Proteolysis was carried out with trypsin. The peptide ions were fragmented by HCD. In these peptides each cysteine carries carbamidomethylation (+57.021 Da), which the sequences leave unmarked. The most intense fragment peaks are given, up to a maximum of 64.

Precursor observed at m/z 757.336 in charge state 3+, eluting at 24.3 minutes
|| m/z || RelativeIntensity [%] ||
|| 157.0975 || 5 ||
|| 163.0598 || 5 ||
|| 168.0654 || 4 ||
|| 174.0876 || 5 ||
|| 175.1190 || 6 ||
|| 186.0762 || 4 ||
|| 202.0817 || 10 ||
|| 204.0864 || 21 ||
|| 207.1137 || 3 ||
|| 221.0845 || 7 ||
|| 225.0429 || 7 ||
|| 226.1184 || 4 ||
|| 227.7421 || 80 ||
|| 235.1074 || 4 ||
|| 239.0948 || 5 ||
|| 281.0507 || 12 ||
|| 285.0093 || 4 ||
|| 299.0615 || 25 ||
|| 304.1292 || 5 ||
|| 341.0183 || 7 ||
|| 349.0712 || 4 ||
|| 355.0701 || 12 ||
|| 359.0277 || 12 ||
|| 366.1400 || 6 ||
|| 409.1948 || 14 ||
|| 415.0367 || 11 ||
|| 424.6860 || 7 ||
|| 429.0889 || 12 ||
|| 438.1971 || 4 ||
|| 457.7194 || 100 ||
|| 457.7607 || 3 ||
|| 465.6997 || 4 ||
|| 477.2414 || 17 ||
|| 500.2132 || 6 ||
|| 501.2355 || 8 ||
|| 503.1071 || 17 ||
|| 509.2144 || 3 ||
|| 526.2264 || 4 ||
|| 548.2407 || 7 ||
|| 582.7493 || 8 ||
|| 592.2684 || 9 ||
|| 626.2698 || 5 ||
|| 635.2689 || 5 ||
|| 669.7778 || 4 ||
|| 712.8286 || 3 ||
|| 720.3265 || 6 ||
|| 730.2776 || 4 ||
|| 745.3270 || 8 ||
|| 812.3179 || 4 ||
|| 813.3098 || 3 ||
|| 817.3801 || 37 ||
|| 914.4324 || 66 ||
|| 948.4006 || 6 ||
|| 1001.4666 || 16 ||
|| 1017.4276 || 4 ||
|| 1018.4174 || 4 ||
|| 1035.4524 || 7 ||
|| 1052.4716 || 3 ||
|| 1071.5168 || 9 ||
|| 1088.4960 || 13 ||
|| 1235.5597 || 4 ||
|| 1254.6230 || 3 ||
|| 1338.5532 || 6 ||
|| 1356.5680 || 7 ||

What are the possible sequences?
{"NSGSNNSSVTSFSSPPQDSSQR": "99%"}

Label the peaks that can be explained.
174.0876	a2
175.1190	y1
202.0817	b2
207.1137	int. SF-CO
226.1184	int. PQ
235.1074	int. SF
409.1948	y7²⁺
438.1971	int. PPQD
457.7194	y8²⁺
477.2414	y4
501.2355	y9²⁺
592.2684	y5
720.3265	y6
730.2776	b8-H2O
817.3801	y7
914.4324	y8
948.4006	b10
1001.4666	y9
1017.4276	b11-H2O
1088.4960	y10
1235.5597	y11
1338.5532	b14-H2O
1356.5680	b14

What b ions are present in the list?
b2, b10 and b14.